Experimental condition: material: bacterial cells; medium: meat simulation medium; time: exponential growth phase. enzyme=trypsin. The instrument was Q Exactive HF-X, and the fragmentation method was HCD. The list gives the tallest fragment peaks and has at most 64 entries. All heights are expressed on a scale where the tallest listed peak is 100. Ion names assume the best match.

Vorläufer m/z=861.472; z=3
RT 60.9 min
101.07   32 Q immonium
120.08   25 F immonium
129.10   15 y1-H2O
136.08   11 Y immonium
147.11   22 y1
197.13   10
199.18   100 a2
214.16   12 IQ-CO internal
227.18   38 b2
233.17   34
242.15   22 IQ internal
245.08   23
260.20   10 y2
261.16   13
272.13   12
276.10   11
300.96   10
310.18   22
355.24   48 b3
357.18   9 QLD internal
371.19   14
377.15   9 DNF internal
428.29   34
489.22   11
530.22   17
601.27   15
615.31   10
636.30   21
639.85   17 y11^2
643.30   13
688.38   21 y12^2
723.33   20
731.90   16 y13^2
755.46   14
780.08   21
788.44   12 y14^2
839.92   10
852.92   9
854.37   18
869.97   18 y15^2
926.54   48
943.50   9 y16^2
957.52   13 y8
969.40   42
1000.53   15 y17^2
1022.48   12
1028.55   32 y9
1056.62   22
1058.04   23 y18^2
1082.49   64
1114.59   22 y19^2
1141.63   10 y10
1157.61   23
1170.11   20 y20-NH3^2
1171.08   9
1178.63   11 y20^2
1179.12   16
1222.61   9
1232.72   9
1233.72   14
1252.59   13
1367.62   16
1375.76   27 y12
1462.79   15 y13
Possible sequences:
* LIQLDNFYLSPHIAFYTNTAIK, probability 0.99
Calculated mass: 2581.3581 Da | Share of listed intensity explained: 49% | Bond coverage: 15 of 21 | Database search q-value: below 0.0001 | Neutral mass: 2581.394 Da | Order not shown by the fragments: F15-A20